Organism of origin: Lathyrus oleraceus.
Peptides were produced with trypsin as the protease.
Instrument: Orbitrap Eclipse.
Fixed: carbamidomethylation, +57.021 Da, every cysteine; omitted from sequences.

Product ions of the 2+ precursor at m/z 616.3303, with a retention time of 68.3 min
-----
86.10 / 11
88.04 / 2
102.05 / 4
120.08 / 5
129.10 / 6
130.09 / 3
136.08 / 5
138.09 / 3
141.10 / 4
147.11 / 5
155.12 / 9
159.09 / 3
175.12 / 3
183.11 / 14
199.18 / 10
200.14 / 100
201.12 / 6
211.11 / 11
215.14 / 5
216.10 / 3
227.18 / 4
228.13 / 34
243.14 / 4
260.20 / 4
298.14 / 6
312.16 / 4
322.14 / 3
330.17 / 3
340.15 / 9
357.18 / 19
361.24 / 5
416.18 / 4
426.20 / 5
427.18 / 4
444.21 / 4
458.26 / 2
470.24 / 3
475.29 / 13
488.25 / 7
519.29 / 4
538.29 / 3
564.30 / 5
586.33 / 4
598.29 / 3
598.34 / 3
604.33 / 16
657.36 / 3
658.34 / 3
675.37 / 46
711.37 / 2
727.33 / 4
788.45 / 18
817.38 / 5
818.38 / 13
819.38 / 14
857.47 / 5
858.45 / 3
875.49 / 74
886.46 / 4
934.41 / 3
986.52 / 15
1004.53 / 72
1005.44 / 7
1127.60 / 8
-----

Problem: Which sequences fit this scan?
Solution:
1. NLESLAENTLK	99%

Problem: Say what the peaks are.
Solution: {"86.10": "Imm-L/I", "102.05": "Imm-E", "129.10": "y1-H2O", "130.09": "y1-NH3", "147.11": "y1", "183.11": "int. SL-H2O", "200.14": "a2", "201.12": "int. SL", "211.11": "b2-NH3", "215.14": "int. TL", "216.10": "int. NT", "228.13": "b2", "243.14": "int. LE", "260.20": "y2", "312.16": "int. LES-H2O", "330.17": "int. LES", "340.15": "b3-NH3", "357.18": "b3", "361.24": "y3", "416.18": "int. AENT", "426.20": "b4-H2O", "427.18": "b4-NH3", "444.21": "b4", "458.26": "y4-NH3", "475.29": "y4", "604.33": "y5", "657.36": "y6-H2O", "658.34": "y6-NH3", "675.37": "y6", "788.45": "y7", "857.47": "y8-H2O", "875.49": "y8", "986.52": "y9-H2O", "1004.53": "y9"}

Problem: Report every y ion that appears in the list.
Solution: y1, y2, y3, y4, y5, y6, y7, y8 and y9.